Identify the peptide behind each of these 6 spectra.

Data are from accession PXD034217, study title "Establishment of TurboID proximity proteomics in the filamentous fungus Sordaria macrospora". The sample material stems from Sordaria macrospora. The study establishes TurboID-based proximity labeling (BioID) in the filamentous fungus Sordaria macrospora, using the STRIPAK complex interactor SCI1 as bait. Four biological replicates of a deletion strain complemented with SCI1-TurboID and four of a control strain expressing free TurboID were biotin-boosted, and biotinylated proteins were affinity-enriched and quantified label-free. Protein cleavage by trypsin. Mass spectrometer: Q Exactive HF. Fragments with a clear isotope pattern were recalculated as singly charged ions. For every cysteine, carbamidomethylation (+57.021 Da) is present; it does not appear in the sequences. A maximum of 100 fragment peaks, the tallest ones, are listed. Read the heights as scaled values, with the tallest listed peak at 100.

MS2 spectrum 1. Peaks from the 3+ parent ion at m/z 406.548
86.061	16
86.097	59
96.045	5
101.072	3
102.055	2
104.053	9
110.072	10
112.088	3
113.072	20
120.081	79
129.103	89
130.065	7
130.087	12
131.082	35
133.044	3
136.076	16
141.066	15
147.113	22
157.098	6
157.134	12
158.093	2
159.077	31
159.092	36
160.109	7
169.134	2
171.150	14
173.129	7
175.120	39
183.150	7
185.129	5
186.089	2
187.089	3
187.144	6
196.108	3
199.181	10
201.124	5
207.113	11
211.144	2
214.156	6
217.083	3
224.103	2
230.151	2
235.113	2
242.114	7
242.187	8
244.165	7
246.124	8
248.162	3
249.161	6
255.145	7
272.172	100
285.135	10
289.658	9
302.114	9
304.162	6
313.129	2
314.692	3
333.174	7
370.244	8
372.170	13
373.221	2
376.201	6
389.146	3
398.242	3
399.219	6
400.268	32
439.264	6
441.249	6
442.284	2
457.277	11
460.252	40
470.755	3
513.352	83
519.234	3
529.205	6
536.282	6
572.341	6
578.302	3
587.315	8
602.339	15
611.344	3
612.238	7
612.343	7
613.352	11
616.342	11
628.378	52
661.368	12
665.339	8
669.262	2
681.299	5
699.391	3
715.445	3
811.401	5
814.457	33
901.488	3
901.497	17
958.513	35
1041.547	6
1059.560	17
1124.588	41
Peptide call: GTTGSWDLKPR
Match probability: 99%
Alternative assignments: none close
Interpreted peaks:
272.17: y2
513.35: y4
86.10: L/I immonium
628.38: y5
175.12: y1
159.09: W immonium
131.08: a2
958.51: y8
814.46: y6
400.27: y3
159.08: b2
1059.56: y9
141.07: b2-H2O
302.11: WD internal
242.19: LK internal
242.11: b3-H2O
255.15: y2-NH3
1041.55: y9-H2O
399.22: y6-NH3 2+
112.09: R-NH3 immonium
901.49: y7
314.69: y5 2+
389.15: SWD internal
470.76: y8-H2O 2+
158.09: y1-NH3

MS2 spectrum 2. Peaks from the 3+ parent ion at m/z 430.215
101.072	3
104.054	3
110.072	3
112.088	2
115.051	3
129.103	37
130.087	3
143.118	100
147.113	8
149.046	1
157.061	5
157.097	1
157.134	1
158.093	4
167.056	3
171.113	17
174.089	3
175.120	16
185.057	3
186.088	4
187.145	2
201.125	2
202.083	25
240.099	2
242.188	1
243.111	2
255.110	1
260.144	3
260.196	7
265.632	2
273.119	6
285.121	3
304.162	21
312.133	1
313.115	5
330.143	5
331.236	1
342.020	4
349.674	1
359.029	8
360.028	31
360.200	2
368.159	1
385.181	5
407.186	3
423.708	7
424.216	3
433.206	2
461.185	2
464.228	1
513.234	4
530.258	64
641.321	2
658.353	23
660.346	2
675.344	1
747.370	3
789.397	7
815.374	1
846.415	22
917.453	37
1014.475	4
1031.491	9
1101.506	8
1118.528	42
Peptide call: GISNAGMKPEER
Match probability: 99%
Alternative assignments: none close
Interpreted peaks:
143.12: a2
530.26: y4
1118.53: y10
917.45: y8
202.08: SN internal
658.35: y5
846.42: y7
304.16: y2
171.11: b2
175.12: y1
1031.49: y9
1101.51: y10-NH3
423.71: y7 2+
789.40: y6
273.12: SNA internal
330.14: SNAG internal
158.09: y1-NH3
186.09: NA internal
513.23: y4-NH3
1014.48: y9-NH3
104.05: M immonium
174.09: SN-CO internal
424.22: p-H2O 3+
260.14: MK internal
112.09: R-NH3 immonium
201.13: IS internal
243.11: NAG internal
265.63: y4 2+
433.21: y3
641.32: y5-NH3
255.11: SNA-H2O internal

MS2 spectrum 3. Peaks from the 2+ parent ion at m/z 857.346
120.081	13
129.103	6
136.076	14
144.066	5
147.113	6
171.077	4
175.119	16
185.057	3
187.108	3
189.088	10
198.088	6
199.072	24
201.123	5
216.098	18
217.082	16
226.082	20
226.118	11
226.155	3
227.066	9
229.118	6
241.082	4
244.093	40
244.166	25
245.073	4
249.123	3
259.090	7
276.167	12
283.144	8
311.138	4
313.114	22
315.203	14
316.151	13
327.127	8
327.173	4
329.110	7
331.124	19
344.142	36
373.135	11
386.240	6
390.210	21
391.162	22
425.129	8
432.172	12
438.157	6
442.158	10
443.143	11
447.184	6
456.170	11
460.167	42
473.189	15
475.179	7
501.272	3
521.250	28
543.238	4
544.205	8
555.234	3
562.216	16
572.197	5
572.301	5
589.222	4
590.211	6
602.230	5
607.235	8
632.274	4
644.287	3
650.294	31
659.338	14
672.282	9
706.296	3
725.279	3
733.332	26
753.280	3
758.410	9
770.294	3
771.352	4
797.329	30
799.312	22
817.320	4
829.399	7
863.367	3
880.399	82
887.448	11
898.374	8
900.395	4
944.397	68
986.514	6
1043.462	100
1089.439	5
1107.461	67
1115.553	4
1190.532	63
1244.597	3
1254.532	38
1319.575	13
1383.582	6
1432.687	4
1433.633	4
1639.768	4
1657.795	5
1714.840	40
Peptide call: DTNEFYFM[+15.9949]EMNTR
Match probability: 99%
Alternative assignments: none close
Interpreted peaks:
1043.46: y8-CH4SO
880.40: y7-CH4SO
944.40: y7
1107.46: y8
1190.53: y9-CH4SO
460.17: b4
1254.53: y9
650.29: y5
797.33: y6
521.25: y4
733.33: y6-CH4SO
199.07: b2-H2O
313.11: b3-H2O
391.16: NEF internal
390.21: y3
331.12: b3
175.12: y1
217.08: b2
136.08: Y immonium
1319.58: y10-CH4SO
120.08: F immonium
432.17: a4
276.17: y2
443.14: b4-NH3
189.09: a2
442.16: b4-H2O
607.24: b5
1383.58: y10
590.21: b5-NH3
589.22: b5-H2O
770.29: b6
753.28: b6-NH3

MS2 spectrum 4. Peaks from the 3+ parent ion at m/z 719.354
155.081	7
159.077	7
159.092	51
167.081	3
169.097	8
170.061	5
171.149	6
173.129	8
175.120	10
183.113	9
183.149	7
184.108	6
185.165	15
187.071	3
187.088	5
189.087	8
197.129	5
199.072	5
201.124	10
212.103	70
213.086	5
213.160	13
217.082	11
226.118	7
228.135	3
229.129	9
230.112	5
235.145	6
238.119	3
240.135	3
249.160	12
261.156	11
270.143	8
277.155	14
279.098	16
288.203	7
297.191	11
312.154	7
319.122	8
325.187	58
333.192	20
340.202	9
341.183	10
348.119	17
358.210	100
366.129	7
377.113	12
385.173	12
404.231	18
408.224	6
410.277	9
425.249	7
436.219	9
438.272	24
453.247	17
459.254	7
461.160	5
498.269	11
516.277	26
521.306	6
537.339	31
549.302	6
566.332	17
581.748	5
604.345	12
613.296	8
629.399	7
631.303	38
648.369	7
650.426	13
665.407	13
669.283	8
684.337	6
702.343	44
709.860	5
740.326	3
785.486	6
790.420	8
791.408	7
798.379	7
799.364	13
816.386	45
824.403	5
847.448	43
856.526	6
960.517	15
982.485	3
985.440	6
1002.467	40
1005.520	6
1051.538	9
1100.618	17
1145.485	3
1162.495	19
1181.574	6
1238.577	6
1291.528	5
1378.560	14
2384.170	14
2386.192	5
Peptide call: GAPNILVLSECWNADGTPNK
Match probability: 99%
Alternative assignments: none close
Interpreted peaks:
358.21: y3
212.10: PN internal
325.19: PNI internal
159.09: W immonium
816.39: y8
702.34: y7
1002.47: y9
631.30: y6
537.34: PNILV internal
516.28: y5
438.27: PNIL internal
1162.50: y10
453.25: b5
566.33: b6
185.17: LV-CO internal
1378.56: y12
665.41: b7
799.36: y8-NH3
650.43: PNILVL internal
213.16: LV internal
377.11: SEC internal
217.08: SE internal
498.27: y5-H2O
261.16: y2
341.18: y3-NH3
201.12: LS internal
436.22: b5-NH3
183.11: LS-H2O internal
189.09: SE-CO internal
173.13: LS-CO internal
613.30: y6-H2O
169.10: AP internal
226.12: b3
648.37: b7-NH3
425.25: a5
798.38: y8-H2O
459.25: y4
159.08: GT internal
684.34: y7-H2O
184.11: PN-CO internal
985.44: y9-NH3
549.30: b6-NH3
461.16: CWN internal
199.07: SE-H2O internal
581.75: y10 2+
1291.53: y11
228.14: NI internal
187.07: AD internal
1145.49: y10-NH3

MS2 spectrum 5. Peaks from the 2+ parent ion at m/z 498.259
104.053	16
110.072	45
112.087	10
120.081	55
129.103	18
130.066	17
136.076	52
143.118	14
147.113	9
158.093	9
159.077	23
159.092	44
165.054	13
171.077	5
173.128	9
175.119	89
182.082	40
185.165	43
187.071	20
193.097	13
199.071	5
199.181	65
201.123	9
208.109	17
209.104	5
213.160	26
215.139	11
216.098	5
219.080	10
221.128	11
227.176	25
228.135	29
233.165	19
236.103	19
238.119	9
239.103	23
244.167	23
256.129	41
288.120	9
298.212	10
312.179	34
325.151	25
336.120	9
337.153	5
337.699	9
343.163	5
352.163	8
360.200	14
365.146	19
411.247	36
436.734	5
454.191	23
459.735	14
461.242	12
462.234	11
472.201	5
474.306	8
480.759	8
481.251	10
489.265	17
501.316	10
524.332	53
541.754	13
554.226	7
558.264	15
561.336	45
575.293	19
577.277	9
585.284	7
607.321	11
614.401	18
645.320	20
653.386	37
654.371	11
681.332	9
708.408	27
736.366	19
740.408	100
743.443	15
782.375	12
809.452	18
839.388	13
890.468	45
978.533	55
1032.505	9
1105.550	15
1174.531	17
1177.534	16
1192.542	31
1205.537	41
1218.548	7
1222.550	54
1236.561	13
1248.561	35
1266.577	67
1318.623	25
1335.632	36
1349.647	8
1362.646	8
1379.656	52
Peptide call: DATFSSVLR
Match probability: 90%
Alternative assignments: none close
Interpreted peaks:
175.12: y1
120.08: F immonium
561.34: y5
708.41: y6
159.08: a2
187.07: b2
809.45: y7
112.09: R-NH3 immonium
158.09: y1-NH3
288.12: b3
474.31: y4

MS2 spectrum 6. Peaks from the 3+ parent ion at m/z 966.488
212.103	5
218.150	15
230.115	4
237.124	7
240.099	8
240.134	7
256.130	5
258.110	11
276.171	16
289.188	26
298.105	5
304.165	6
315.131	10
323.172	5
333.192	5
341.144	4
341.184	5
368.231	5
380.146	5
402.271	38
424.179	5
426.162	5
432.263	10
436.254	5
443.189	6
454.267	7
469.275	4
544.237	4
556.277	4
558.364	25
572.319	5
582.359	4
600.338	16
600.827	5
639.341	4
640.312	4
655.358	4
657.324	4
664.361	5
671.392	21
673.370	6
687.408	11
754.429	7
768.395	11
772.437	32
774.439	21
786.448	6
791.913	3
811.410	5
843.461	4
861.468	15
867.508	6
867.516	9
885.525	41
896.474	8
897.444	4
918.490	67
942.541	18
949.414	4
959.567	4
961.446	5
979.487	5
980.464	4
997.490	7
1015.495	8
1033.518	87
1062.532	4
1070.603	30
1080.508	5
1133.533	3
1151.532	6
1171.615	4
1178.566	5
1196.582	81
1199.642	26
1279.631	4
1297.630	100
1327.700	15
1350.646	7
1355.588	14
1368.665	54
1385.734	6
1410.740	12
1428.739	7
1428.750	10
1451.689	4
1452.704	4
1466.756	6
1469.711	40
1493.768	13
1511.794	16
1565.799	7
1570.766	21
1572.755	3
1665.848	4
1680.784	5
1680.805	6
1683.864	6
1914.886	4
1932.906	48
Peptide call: VGFKPAATIGQEQTTATYDGSSEGVLAAK
Match probability: 99%
Alternative assignments: none close
Interpreted peaks:
1297.63: y13
1033.52: y11
1196.58: y12
918.49: y10
1368.67: y14
885.53: b9
1469.71: y15
402.27: y4
772.44: b8
1070.60: b11
1199.64: b12
289.19: y3
558.36: y6
1570.77: y16
671.39: b7
774.44: y8
942.54: b10
276.17: a3
1511.79: b15-H2O
861.47: y9
1327.70: b13
218.15: y2
1410.74: b14-H2O
687.41: y7
258.11: QE internal
1428.75: b14
315.13: GQE internal
432.26: b4
240.10: QE-H2O internal
754.43: b8-H2O
240.13: PAA internal
454.27: PAATI internal
1350.65: y14-H2O
1680.81: y17-H2O
1683.86: b17-H2O
443.19: GQEQ internal
304.17: b3
867.51: b9-H2O
341.18: PAAT internal
1178.57: y12-H2O
368.23: KPAA internal
664.36: b13 2+
212.10: QT-H2O internal
333.19: GFK internal
380.15: TYD internal
1279.63: y13-H2O
655.36: b13-H2O 2+
843.46: y9-H2O
230.12: QT internal
1452.70: y15-NH3
1451.69: y15-H2O
640.31: y13-H2O 2+
791.91: b16-H2O 2+